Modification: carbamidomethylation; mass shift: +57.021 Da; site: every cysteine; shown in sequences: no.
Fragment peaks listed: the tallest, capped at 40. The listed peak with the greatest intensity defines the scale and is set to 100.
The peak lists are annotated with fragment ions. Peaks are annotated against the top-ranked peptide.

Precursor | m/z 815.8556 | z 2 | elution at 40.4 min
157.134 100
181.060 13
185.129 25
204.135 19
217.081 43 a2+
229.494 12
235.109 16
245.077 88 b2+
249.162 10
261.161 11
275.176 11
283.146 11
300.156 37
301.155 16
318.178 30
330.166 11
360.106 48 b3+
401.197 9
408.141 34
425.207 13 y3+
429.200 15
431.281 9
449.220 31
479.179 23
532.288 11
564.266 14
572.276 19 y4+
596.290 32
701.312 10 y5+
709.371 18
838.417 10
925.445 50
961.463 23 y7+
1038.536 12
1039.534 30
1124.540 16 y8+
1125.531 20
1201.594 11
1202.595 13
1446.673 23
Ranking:
1. DEDFYFLEFYDK (confident)
Mods: none
Chemical formula: C79H99N13O25
Mass error: +5.6 ppm
Bond coverage: 7 of 11
Neutral mass: 1629.697 Da
Probably mixed in: AIDEYISEIFMNGK [z=2] - 185.129 b2+, 204.135 y2+, 300.156 b3+, 318.178 y3+, 429.200 b4+, 449.220 y4+, 596.290 y5+, 709.371 y6+, 838.417 y7+, 925.445 y8+, 1038.536 y9+, 1201.594 y10+

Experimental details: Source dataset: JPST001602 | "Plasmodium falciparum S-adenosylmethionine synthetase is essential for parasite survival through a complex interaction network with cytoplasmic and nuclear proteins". Recorded for this sample: organism: Plasmodium falciparum; strain: NF54; extract: streptavidin pull-down of biotinylated proteins; method: nanoLC-MS/MS Orbitrap Exploris 480 DDA positive mode. Enzyme: trypsin. How were the ions fragmented? By HCD.